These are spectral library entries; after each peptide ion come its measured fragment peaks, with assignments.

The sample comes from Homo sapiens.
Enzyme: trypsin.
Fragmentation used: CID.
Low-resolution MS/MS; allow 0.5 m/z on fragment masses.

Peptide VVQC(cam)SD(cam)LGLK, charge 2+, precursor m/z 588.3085
```
1) 171.3:19
2) 199.2:43 b2
3) 317.3:65 y3
4) 327.3:58 b3
5) 344.3:12
6) 422.2:32
7) 430.4:18 y4
8) 472.1:12
9) 480.5:235 y8-H2O²⁺
10) 481.3:50
11) 487.4:46 b4
12) 488.5:14 b4 M+1
13) 489.5:999 y8²⁺
14) 490.3:93
15) 530.2:11
16) 533.9:23
17) 534.6:24
18) 537.3:15
19) 538.7:45
20) 539.4:47
21) 551.7:12
22) 552.5:13
23) 553.3:29
24) 569.3:12
25) 570.5:18
26) 571.3:17
27) 574.3:12
28) 575.5:10
29) 577.6:28
30) 579.3:17
31) 580.1:18
32) 602.4:36 y5
33) 603.5:11 y5 M+1
34) 689.5:118 y6
35) 690.5:33 y6 M+1
36) 849.6:230 y7
37) 850.6:99 y7 M+1
38) 851.6:26
39) 859.6:41 b7
40) 860.5:22 b7 M+1
41) 916.6:16
42) 929.7:15
43) 937.5:14
44) 944.9:15
45) 945.7:39
46) 960.6:29 y8-NH3
47) 961.5:14 y8-NH3 M+1
48) 977.6:221 y8
49) 978.6:91 y8 M+1
50) 979.6:42
51) 1029.7:67 b9
52) 1030.6:29 b9 M+1
```
Match probability: 0.90